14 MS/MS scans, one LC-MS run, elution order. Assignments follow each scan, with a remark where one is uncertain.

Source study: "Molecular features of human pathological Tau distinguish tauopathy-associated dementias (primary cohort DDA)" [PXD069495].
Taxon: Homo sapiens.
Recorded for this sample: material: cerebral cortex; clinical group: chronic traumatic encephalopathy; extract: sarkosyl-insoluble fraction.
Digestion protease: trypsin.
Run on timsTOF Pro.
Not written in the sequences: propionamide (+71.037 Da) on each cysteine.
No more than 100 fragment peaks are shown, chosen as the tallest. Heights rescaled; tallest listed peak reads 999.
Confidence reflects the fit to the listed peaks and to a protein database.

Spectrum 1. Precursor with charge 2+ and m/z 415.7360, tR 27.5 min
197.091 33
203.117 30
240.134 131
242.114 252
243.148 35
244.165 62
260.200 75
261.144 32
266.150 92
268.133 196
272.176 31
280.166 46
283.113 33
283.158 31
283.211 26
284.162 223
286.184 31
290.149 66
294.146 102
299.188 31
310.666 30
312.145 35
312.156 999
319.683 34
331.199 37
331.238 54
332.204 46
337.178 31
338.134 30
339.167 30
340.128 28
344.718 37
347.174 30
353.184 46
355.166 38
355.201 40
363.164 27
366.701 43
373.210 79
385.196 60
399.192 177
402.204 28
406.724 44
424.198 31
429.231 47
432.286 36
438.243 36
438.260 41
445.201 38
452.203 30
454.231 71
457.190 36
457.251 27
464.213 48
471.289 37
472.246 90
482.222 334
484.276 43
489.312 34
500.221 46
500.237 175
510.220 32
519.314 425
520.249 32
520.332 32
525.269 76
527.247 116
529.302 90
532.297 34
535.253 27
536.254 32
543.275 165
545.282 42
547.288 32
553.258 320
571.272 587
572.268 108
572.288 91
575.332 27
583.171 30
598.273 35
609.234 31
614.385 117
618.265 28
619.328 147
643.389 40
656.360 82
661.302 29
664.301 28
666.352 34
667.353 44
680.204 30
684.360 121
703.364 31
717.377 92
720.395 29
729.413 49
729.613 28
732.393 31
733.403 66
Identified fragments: y2 at 260.20, y3 at 331.24, y4 at 432.29, y5 at 519.31, y7 at 729.41, b3 at 312.16, b4 at 399.19, b5 at 500.24, b6 at 571.27, b7 at 684.36, y6-18 at 614.39, b3-18 at 294.15, b5-18 at 482.22, b6-18 at 553.26, b7-18 at 666.35, a3 at 284.16, a5 at 472.25, a7 at 656.36, prec-18^2 at 406.72, internal ISTA at 373.21
Hits:
- TD(-h2o)ISTALK: tentative
- T(-h2o)DISTALK: doubtful
These differ only in where the modification sits.
Precursor neutral mass: 829.457 Da

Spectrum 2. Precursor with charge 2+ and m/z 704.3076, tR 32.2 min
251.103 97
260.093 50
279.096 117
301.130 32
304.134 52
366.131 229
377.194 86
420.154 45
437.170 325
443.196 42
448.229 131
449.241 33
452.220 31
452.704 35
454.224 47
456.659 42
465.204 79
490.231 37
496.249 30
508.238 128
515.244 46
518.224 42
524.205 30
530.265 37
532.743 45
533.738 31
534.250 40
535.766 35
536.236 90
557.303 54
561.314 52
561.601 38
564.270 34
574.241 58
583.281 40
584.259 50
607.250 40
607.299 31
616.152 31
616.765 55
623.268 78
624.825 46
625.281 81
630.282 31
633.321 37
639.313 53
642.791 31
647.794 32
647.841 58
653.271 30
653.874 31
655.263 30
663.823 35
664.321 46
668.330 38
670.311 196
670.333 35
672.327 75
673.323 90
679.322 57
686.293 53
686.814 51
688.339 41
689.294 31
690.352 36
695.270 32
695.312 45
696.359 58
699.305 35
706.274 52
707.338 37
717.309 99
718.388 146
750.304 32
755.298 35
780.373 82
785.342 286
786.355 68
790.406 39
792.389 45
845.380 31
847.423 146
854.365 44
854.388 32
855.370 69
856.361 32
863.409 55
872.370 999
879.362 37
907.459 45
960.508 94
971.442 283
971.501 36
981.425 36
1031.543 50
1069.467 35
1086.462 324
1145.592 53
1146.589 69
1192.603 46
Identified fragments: y5 at 583.28, y6 at 670.31, y7 at 785.34, y8 at 872.37, y9 at 971.44, y10 at 1086.46, y11^2 at 625.28, b4 at 437.17, b5 at 536.24, b6 at 623.27, y8-18 at 854.37, y11-17^2 at 616.77, b3-18 at 304.13, b5-18 at 518.22, a5 at 508.24, prec-18^2 at 695.31, internal SYD at 366.13
Hits:
- ASYDVSDSGQLEH: confident
Calculated mass: 1406.5950 Da
Mass error: +4.0 ppm
Bonds covered: 7 of 12
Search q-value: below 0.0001
Precursor neutral mass: 1406.601 Da

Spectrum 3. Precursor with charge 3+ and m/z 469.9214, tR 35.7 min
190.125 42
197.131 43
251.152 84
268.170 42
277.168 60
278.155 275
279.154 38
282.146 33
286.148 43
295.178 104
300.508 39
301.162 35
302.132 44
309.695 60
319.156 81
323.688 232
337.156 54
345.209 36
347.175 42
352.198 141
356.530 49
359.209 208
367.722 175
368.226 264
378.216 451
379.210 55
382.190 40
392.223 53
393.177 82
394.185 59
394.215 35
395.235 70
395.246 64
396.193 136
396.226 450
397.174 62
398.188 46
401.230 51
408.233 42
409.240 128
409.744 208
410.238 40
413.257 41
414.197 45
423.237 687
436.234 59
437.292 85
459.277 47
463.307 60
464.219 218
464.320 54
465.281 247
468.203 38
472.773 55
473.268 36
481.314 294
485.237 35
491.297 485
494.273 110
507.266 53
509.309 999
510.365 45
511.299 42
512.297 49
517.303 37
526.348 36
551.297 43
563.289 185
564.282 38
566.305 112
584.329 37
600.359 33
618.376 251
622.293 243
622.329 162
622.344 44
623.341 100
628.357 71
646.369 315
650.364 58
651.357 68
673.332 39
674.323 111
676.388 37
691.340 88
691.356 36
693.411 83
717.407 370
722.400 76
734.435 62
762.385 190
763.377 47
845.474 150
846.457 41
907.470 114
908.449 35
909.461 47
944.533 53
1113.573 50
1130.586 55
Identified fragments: y2 at 278.16, y3 at 393.18, y4 at 464.22, y5 at 563.29, y5^2 at 282.15, y6 at 691.34, y7 at 762.39, b4 at 396.23, b5 at 509.31, b6 at 646.37, b6^2 at 323.69, b7 at 717.41, b7^2 at 359.21, b8 at 845.47, b8^2 at 423.24, b9 at 944.53, b9^2 at 472.77, y6-18 at 673.33, y6-17 at 674.32, b3-18 at 295.18, b4-18 at 378.22, b5-18 at 491.30, b6-18 at 628.36, b11-17 at 1113.57, a5 at 481.31, a6 at 618.38, internal T(-h2o)L at 197.13, internal LH at 251.15, internal QVAD at 414.20, internal HAQV at 436.23
Hits:
- QIAT(-h2o)LHAQVADMK: tentative
Precursor neutral mass: 1406.742 Da

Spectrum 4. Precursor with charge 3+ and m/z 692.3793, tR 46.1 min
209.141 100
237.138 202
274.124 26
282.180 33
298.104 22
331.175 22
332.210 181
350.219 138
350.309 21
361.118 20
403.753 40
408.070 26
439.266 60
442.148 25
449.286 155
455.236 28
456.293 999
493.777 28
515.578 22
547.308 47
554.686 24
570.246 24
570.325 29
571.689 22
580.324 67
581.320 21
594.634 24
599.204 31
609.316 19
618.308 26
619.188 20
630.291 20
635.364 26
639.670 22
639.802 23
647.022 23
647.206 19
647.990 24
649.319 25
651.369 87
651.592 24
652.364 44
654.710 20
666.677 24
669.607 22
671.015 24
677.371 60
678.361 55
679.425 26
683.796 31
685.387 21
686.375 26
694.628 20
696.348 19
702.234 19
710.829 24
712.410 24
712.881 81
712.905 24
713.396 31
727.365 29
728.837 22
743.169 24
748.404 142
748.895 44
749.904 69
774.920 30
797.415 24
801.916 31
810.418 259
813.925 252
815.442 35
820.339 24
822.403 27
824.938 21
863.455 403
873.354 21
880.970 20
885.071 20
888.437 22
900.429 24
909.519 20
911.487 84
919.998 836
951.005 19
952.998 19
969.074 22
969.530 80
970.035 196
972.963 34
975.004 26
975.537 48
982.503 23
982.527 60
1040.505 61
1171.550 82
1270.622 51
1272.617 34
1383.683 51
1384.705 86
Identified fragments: y4 at 456.29, y9 at 982.53, y12^2 at 677.37, y13^2 at 712.88, y14^2 at 748.40, y15^2 at 813.93, y16^2 at 863.46, y17^2 at 920.00, y18^2 at 969.53, b2 at 237.14, b3 at 350.22, b4 at 449.29, b5 at 580.32, b6 at 651.37, b10^2 at 547.31, b15^2 at 810.42, b18^2 at 951.01, y4-17 at 439.27, y17-17^2 at 911.49, b3-18 at 332.21, b15-17^2 at 801.92, a2 at 209.14, prec-18^3 at 686.38, internal MAA at 274.12, internal PAL at 282.18, internal RPNS at 455.24
Hits:
- HVIVMAATNRPNSIDPALR: confident
Calculated mass: 2074.1106 Da
Mass error: +2.6 ppm
Bonds covered: 10 of 18
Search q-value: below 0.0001
Precursor neutral mass: 2074.116 Da

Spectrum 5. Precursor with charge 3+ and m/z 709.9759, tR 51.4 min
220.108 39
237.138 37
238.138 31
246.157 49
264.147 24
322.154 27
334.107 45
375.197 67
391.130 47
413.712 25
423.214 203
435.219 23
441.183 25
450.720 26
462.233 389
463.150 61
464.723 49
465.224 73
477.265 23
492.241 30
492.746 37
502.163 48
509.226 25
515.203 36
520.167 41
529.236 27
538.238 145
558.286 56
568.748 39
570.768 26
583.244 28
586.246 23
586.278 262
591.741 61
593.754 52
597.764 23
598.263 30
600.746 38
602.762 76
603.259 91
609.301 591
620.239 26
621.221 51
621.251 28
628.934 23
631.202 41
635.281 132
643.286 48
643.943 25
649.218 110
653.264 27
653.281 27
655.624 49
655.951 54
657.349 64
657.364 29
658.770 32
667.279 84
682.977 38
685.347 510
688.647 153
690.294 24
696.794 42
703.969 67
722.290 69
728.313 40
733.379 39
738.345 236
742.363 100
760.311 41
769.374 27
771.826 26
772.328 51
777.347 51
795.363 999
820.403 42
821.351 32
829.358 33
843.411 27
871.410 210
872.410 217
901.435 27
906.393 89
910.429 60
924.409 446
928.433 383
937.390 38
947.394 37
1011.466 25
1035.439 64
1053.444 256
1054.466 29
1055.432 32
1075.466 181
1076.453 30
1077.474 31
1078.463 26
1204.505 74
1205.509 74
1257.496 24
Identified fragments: y2 at 246.16, y3 at 375.20, y4 at 462.23, y5 at 609.30, y6 at 738.35, y7 at 795.36, y8 at 924.41, y9 at 1053.44, y10^2 at 600.75, y11 at 1257.50, y13^2 at 722.29, y14^2 at 771.83, b2 at 237.14, b3 at 423.21, b4 at 586.28, b5 at 685.35, b6 at 742.36, b7 at 871.41, b8 at 928.43, b8^2 at 464.72, b9 at 1075.47, b9^2 at 538.24, b10 at 1204.51, b10^2 at 602.76, b11^2 at 667.28, b13^2 at 760.31, y7-18 at 777.35, y8-18 at 906.39, y9-18 at 1035.44, y10-64^2 at 568.75, y10-18^2 at 591.74, y13-64^2 at 690.29, y16-18^2 at 937.39, b8-18 at 910.43, b9-64 at 1011.47, b9-18^2 at 529.24, b10-18^2 at 593.75, a4 at 558.29, a5 at 657.35, a7 at 843.41, prec-64^3 at 688.65, prec-18^3 at 703.97, internal EGM(ox) at 334.11, internal GEGM(ox) at 391.13, internal EGM(ox)E at 463.15, b10^2+i at 603.26, b7+i at 872.41, b10+i at 1205.51
Hits:
- VHWYVGEGM(ox)EEGEFSEAR: confident
Calculated mass: 2126.9004 Da
Mass error: +2.6 ppm
Bonds covered: 15 of 17
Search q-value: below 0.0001
Precursor neutral mass: 2126.906 Da

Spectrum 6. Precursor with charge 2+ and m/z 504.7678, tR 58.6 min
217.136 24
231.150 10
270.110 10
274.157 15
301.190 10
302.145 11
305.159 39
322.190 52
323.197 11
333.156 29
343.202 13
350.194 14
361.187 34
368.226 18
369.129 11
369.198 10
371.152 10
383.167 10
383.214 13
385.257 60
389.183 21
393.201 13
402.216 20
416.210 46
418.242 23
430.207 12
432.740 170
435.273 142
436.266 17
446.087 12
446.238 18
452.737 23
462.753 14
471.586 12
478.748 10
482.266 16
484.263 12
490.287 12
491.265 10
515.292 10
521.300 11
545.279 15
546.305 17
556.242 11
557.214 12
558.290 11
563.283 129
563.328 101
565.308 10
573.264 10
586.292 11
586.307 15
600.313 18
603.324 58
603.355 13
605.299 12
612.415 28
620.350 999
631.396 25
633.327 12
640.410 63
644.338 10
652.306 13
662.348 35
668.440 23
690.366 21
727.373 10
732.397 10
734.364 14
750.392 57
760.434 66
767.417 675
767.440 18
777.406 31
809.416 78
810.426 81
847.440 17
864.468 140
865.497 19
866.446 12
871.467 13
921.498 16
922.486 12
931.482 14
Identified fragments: y2 at 322.19, y3 at 435.27, y4 at 563.33, y5 at 620.35, y6 at 767.42, y7 at 864.47, y7^2 at 432.74, y8 at 921.50, b4 at 389.18, y2-17 at 305.16, y3-17 at 418.24, y4-17 at 546.31, y5-17 at 603.32, y6-17 at 750.39, y7-17 at 847.44, y8-17^2 at 452.74, b6-18 at 556.24, a4 at 361.19, internal FGQ at 333.16, internal PFGQ at 430.21, internal FGQI at 446.24
Hits:
- SGPFGQIFR: tentative
- SGPFGQLFR: tentative
The sequence fits with Ile and with Leu.
Precursor neutral mass: 1007.521 Da

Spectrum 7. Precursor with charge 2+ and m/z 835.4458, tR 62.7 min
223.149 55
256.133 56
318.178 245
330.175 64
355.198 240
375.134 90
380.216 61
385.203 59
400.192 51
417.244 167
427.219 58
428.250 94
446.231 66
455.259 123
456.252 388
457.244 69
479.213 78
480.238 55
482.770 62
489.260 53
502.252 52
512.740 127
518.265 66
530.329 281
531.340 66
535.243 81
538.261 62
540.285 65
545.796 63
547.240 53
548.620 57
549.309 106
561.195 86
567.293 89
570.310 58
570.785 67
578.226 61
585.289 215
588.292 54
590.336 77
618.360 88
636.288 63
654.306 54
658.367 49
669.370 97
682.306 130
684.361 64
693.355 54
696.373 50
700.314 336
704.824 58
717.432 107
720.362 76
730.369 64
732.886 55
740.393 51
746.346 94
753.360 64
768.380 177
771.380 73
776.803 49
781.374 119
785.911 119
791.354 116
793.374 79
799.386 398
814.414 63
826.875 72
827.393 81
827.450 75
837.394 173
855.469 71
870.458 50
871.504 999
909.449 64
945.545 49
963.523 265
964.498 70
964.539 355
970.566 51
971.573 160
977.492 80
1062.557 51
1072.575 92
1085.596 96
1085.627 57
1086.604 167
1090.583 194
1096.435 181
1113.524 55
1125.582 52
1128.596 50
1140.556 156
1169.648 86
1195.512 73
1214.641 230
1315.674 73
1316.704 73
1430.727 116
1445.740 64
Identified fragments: y3 at 318.18, y4 at 417.24, y5 at 530.33, y8 at 871.50, y9 at 970.57, y10 at 1085.60, b5 at 585.29, b6 at 700.31, b7 at 799.39, b7^2 at 400.19, b10 at 1140.56, b10^2 at 570.79, b6-18 at 682.31, b7-18 at 781.37, b13-18^2 at 696.37
Hits:
- (+26)-VKDTDDVPMILVGNK: doubtful
Precursor neutral mass: 1668.877 Da

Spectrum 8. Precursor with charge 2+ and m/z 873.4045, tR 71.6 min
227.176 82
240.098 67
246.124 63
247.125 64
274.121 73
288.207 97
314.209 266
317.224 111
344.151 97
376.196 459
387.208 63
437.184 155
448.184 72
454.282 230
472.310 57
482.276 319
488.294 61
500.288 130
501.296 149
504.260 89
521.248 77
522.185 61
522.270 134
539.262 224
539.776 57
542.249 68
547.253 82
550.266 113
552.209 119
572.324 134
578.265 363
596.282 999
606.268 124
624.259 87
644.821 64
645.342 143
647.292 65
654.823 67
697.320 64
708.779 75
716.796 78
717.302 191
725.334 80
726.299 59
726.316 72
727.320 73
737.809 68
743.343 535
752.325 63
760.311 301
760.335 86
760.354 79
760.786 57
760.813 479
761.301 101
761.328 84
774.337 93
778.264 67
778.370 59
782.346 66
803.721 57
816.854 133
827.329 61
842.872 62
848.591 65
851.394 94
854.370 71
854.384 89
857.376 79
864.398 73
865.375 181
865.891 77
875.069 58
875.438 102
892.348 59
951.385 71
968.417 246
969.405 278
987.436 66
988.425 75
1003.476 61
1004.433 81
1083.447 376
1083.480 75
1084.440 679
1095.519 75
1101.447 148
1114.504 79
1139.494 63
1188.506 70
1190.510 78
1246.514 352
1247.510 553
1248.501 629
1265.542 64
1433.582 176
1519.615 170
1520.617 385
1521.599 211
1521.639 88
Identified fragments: y3 at 376.20, y4 at 539.26, y5 at 596.28, y6 at 743.34, y7 at 854.38, y8 at 968.42, y9 at 1083.45, y10 at 1246.51, y11^2 at 716.80, y12 at 1519.62, y12^2 at 760.31, y13^2 at 816.85, b2 at 227.18, b3 at 314.21, b4 at 500.29, b6 at 778.37, y4-18 at 521.25, y5-18 at 578.27, y6-18 at 725.33, y6-17 at 726.32, y8-17 at 951.39, b4-18 at 482.28, b5-18 at 645.34, b6-18 at 760.35, b10-17 at 1190.51, prec-18^2 at 864.40, internal SWY at 437.18, internal ISWY at 550.27, internal SWYD at 552.21
Hits:
- LISWYDNE(-h2o)FGYSNR: fairly confident
Calculated mass: 1744.7845 Da
Mass error: +5.7 ppm
Bonds covered: 11 of 13
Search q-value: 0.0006
Precursor neutral mass: 1744.794 Da

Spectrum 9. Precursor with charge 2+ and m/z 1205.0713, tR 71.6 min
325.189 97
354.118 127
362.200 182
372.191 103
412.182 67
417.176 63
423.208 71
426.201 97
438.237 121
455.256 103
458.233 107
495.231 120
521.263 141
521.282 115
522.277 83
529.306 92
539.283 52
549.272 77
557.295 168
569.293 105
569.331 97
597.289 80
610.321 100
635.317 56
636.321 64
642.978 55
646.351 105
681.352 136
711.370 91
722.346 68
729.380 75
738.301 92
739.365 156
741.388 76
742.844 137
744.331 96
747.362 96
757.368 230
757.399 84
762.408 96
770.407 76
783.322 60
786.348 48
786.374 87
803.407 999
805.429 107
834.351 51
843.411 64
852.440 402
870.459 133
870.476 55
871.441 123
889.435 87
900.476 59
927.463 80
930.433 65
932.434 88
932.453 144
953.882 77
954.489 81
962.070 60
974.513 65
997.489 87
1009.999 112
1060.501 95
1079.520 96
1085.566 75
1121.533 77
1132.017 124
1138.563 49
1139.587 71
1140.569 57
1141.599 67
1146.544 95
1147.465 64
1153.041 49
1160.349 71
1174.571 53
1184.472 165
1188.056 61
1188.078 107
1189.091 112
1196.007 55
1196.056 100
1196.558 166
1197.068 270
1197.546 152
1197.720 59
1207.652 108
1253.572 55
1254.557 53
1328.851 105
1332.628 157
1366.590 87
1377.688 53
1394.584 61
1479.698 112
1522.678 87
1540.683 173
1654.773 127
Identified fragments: y4 at 521.28, y5 at 635.32, y7 at 803.41, y8 at 932.45, y9 at 1079.52, y10 at 1253.57, y20^2 at 1140.57, b4 at 458.23, b5 at 557.30, b7 at 757.37, b8 at 870.46, b10 at 1085.57, y7-17 at 786.37, y13-17 at 1522.68, b5-18 at 539.28, b6-18 at 610.32, b7-18 at 739.37, b8-18 at 852.44, b9-17 at 954.49, b11-18 at 1138.56, a7 at 729.38, prec-18^2 at 1196.06, prec-17^2 at 1196.56, internal EPAN at 412.18, prec-17^2+i at 1197.07
Hits:
- EQLSVAEITNACFEPANQM(ox)VK: confident
Calculated mass: 2408.1352 Da
Mass error: -3.0 ppm
Bonds covered: 12 of 20
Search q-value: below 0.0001
Precursor neutral mass: 2408.128 Da

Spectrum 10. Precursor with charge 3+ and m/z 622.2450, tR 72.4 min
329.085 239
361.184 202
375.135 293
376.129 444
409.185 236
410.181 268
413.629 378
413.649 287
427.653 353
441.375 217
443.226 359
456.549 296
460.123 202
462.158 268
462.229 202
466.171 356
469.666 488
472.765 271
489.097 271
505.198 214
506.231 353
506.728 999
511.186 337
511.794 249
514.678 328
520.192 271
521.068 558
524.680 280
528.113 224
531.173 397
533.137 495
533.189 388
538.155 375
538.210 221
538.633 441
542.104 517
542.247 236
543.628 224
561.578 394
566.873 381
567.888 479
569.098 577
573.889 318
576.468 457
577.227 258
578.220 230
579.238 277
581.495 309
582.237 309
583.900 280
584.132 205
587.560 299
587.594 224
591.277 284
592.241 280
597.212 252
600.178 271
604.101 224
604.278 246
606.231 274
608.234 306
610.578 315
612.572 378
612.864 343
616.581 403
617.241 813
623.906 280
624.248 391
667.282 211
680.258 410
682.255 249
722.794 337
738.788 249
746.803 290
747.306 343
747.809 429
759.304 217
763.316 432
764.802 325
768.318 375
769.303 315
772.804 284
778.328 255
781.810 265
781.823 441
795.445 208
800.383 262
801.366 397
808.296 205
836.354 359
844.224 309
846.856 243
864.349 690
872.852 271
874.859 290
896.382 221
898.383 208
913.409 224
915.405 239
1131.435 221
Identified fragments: none made
Hits: no peptide assigned
Precursor neutral mass: 1863.713 Da

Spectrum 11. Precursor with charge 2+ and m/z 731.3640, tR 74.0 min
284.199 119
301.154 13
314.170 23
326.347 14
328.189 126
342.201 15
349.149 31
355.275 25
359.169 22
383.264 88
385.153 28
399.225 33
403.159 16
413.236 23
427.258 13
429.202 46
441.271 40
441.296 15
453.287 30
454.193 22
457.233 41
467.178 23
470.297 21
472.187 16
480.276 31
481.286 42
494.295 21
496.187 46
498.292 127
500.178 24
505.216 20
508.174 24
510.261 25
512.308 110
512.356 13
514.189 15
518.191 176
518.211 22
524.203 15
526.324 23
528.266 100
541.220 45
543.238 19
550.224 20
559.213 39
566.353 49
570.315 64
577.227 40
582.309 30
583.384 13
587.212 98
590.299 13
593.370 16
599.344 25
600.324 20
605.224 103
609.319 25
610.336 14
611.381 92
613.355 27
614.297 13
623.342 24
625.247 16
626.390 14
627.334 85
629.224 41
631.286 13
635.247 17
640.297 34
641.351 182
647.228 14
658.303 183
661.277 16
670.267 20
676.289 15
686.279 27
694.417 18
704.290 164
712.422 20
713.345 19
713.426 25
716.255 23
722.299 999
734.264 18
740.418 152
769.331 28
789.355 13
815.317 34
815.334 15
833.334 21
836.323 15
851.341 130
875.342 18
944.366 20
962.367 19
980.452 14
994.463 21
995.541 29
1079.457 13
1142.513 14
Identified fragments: y4 at 467.18, y6 at 625.25, y7 at 722.30, y8 at 851.34, y10 at 1079.46, b3 at 284.20, b4 at 383.26, b5 at 498.29, b6 at 611.38, b7 at 740.42, b10 at 995.54, y5-18 at 550.22, y7-64 at 658.30, y7-18 at 704.29, y8-18 at 833.33, b5-18 at 480.28, b6-18 at 593.37, a5 at 470.30, a6 at 583.38, a7 at 712.42, internal LVD at 328.19, internal VLVD at 427.26, internal LVDL at 441.27, internal PGTM(ox)D at 518.19, internal PGTM(ox)DS at 605.22
Hits:
- AVLVDLEPGTM(ox)DSV: confident
Calculated mass: 1460.7069 Da
Mass error: +4.5 ppm
Bonds covered: 7 of 13
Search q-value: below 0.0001
Precursor neutral mass: 1460.713 Da

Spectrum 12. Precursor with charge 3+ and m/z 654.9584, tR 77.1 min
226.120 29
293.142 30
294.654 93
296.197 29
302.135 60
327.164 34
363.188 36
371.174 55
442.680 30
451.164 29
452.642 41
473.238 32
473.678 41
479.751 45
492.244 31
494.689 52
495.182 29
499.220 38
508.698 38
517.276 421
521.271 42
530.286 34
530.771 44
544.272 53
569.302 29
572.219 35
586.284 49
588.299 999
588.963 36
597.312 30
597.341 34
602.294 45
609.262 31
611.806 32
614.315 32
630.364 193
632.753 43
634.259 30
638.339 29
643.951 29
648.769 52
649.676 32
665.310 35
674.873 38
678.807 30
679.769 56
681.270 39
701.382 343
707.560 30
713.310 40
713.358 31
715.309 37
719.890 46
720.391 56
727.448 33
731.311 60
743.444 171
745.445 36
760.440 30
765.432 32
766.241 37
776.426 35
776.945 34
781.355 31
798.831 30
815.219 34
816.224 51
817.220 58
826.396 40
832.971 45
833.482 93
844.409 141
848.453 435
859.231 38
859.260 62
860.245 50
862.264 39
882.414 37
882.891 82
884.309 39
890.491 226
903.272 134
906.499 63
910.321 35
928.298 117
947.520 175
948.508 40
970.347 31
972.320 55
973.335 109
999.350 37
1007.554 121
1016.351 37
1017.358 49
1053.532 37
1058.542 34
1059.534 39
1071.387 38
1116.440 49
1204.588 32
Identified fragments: y3 at 363.19, y5 at 588.30, y5^2 at 294.65, y6 at 701.38, y7 at 848.45, y8 at 947.52, b8 at 903.27, b9 at 1016.35, y4-18 at 473.24
Hits:
- AQGFTEDTIVFLPQTDK with an iron(III) ion in place of three protons (+52.911 Da) (unlocalised): tentative
Precursor neutral mass: 1961.853 Da

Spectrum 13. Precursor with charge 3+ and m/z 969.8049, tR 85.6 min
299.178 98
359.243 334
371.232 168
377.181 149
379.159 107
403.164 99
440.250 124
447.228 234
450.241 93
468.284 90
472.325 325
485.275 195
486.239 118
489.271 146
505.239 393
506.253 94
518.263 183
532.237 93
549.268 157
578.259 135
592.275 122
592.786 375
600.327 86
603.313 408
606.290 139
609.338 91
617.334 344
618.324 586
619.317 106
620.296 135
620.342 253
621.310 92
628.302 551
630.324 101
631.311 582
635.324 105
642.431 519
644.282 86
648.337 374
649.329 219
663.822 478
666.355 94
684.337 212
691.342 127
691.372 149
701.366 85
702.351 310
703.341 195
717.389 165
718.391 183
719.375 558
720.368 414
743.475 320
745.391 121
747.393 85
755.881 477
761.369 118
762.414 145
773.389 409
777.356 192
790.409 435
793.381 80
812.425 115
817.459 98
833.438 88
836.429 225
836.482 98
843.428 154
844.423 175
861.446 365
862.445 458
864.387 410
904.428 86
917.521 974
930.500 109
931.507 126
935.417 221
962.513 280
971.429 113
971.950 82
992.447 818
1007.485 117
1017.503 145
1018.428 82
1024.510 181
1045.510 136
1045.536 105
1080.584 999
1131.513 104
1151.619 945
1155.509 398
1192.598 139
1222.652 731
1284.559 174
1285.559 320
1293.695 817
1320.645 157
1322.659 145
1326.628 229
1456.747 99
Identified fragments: y3 at 359.24, y5 at 603.31, y6 at 777.36, y7 at 864.39, y8 at 935.42, y9 at 992.45, y10 at 1155.51, y10^2 at 578.26, y11 at 1284.56, b14 at 1326.63, y19-18^2 at 1024.51
Hits:
- ILGPGAGEM(ox)VNEAALALEYGASCEDIAR: tentative
- ILGP(ox)GAGEMVNEAALALEYGASCEDIAR: doubtful
These differ only in where the modification sits.
Precursor neutral mass: 2906.393 Da

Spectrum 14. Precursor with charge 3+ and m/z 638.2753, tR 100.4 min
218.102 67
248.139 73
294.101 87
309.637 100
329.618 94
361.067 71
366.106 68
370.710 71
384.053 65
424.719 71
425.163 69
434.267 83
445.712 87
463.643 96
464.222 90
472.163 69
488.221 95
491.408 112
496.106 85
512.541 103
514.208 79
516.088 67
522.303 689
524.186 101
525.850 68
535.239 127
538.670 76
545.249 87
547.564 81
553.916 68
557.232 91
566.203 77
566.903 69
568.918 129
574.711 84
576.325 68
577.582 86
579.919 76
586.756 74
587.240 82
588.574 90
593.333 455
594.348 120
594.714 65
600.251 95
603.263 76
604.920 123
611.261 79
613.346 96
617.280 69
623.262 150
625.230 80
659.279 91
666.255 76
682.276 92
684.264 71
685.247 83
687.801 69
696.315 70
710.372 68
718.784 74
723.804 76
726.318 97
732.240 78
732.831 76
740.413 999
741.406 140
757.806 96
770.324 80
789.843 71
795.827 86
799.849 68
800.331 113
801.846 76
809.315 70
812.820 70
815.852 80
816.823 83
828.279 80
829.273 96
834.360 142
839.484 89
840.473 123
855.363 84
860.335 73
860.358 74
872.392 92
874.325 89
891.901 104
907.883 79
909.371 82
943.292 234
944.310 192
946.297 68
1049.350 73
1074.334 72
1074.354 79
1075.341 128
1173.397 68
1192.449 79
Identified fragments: y4 at 522.30, y5 at 593.33, y6 at 740.41, y6^2 at 370.71, y7 at 839.48, b7 at 828.28, b8 at 943.29, b9 at 1074.33, b10 at 1173.40, y5-17 at 576.33
Hits:
- FGVEQDVDMVFASFIR plus an iron(III) ion in place of three protons (+52.911 Da), site not determined: tentative
Precursor neutral mass: 1911.804 Da